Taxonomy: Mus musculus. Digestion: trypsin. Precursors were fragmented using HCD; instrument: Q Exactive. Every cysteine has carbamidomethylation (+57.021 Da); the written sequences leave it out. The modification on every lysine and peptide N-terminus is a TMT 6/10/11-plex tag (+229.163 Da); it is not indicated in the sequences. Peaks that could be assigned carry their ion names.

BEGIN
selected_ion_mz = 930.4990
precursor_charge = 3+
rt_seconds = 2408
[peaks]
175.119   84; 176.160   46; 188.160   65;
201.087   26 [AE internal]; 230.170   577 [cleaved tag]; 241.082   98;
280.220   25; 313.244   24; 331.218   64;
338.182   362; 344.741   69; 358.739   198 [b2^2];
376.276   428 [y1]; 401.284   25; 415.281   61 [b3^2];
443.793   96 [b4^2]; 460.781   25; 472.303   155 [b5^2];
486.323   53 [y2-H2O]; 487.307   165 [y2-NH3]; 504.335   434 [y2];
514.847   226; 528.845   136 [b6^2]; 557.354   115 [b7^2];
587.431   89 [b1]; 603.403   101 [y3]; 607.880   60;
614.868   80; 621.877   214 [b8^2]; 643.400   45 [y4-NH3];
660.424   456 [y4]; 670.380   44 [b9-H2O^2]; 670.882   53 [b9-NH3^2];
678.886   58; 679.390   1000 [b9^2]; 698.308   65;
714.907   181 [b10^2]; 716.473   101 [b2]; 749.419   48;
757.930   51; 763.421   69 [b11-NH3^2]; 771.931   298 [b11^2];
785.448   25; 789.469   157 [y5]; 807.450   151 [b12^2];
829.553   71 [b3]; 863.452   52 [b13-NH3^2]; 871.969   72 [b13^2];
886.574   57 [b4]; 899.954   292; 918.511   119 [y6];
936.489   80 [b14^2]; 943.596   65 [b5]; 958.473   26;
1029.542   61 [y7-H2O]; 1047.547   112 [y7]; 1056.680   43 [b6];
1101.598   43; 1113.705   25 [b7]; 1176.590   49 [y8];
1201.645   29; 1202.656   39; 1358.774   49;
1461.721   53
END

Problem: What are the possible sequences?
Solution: KELGGLGEDANAEEEEGVQK, firm, 99%